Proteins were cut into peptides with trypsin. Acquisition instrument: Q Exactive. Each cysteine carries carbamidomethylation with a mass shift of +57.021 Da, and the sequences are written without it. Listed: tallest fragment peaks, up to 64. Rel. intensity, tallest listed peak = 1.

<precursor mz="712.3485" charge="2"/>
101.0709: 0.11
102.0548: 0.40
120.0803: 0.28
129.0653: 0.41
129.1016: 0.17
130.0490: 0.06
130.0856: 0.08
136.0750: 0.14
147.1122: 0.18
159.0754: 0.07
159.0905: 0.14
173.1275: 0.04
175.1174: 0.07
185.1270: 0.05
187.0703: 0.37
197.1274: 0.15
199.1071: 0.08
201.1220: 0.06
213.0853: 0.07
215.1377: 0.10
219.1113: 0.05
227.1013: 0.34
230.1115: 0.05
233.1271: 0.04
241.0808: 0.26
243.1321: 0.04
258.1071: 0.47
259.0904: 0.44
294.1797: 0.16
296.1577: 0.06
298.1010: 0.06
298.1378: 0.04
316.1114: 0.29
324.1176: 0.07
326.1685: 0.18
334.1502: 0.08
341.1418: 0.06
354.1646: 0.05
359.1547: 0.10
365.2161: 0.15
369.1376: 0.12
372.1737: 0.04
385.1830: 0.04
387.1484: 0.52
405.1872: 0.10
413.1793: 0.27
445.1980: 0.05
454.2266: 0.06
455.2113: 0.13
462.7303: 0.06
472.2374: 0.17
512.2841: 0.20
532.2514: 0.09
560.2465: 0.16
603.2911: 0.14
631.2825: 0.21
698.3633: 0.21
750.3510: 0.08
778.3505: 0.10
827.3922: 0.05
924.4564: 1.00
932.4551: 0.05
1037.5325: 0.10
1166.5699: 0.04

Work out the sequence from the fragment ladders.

The precursor ion (m/z 712.3485, charge 2+) has a neutral mass of 1422.682 Da.

In the y series, reading runs from the C-terminus and begins at water plus a proton (19.018):
y1 147.1122: +128.0944 = K
y2 294.1797: +147.0675 = F
y3 365.2161: +71.0364 = A
y4 512.2841: +147.0680 = F
y5 698.3633: +186.0792 = W
y7 924.4564: +226.0931 = a gap consistent with E + P
y8 1037.5325: +113.0761 = L/I
The whole peptide (MH+) lies 386.16 above the last y ion, matching an unread stretch

b fragments, read from the N-terminus, starting with one proton (1.007):
b 129.0653: +128.0580 = a gap consistent with Q, or A + G
b 258.1071: +129.0418 = E
b 387.1484: +129.0413 = E

So far the sequence reads [128.0580 Da]EEL[226.0931 Da]WFAFK, with masses in place of the unread parts. I and L are not distinguished.

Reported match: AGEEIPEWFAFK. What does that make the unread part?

AG weighs 128.059, for the gap of 128.0580.
PE weighs 226.095, for the gap of 226.0931.
Its calculated mass is 1422.682 Da, and the precursor gives 1422.682.

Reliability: very high, 99%
Peaks accounted for: y7 (924.4564), b4 (387.1484), b3 (258.1071), internal EE (259.0904), b2 (129.0653), imm(E) (102.0548), internal GE (187.0703), internal PE (227.1013), internal GEE (316.1114), imm(F) (120.0803), internal PEW (413.1793), internal EE-H2O (241.0808), internal PEWFA (631.2825), y5 (698.3633), y4 (512.2841), y1 (147.1122), y1-H2O (129.1016), internal PEWF (560.2465), y2 (294.1797), y3 (365.2161), imm(W) (159.0905), b4-H2O (369.1376), a2 (101.0709), internal EI-CO (215.1377), a4 (359.1547), y8 (1037.5325), internal PEWFAF (778.3505), internal WFA (405.1872), y1-NH3 (130.0856), internal WF (334.1502), internal PE-CO (199.1071), internal GE-CO (159.0754), internal GEE-H2O (298.1010), y7 2+ (462.7303), a3 (230.1115), internal EEI-H2O (354.1646), internal FA (219.1113), internal EEI (372.1737), internal EI (243.1321)